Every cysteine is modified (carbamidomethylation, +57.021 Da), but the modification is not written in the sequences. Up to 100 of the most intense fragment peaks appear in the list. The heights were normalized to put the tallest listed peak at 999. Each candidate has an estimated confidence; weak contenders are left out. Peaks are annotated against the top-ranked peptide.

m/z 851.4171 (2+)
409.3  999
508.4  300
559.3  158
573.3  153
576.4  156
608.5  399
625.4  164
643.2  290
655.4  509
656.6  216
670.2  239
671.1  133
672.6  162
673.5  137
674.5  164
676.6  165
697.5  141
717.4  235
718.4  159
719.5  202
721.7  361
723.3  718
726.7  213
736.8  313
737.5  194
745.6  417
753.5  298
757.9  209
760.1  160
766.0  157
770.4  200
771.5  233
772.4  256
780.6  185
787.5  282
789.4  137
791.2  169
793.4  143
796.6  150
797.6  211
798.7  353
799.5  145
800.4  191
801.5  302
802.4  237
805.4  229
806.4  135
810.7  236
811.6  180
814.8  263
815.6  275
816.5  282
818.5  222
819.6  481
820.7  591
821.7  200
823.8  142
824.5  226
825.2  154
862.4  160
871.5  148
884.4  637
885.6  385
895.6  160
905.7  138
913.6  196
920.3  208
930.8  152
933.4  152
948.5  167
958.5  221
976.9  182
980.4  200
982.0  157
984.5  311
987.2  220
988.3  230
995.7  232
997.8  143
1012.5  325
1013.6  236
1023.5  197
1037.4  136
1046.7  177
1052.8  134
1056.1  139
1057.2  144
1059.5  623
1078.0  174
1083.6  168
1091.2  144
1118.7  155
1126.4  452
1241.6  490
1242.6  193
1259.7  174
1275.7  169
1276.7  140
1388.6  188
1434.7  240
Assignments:
409.3,y3
508.4,y4
576.4,b5
655.4,y5
656.6,y5 isotope
745.6,y12++
770.4,y6
800.4,b7-H2O
818.5,b7
884.4,y7
885.6,y7 isotope
1012.5,y8
1013.6,y8 isotope
1126.4,y9
1241.6,y10
1242.6,y10 isotope
1388.6,y11
Peptide candidates: {"VLTFDNQNDFVSFR": 0.99}
Modified residues: none | Mass error: +2.2 ppm | Protein: U3 small nuclear ribonucleoprotein (SnRNP) (TCDM_01462, V5BYY7) | Species: Trypanosoma cruzi | Precursor neutral mass: 1700.820 Da | Residues the ladder does not order: V1-L2, S12-R14

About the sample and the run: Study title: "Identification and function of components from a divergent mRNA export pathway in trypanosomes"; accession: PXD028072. The sample comes from Trypanosoma cruzi Dm28c. Recorded for this sample: strain: Dm28c; treatment: pull-down bait TcSub2. The proteins were cleaved with trypsin. The peptides were measured on LTQ Orbitrap XL ETD. Expect fragment mass errors of up to 0.5 m/z.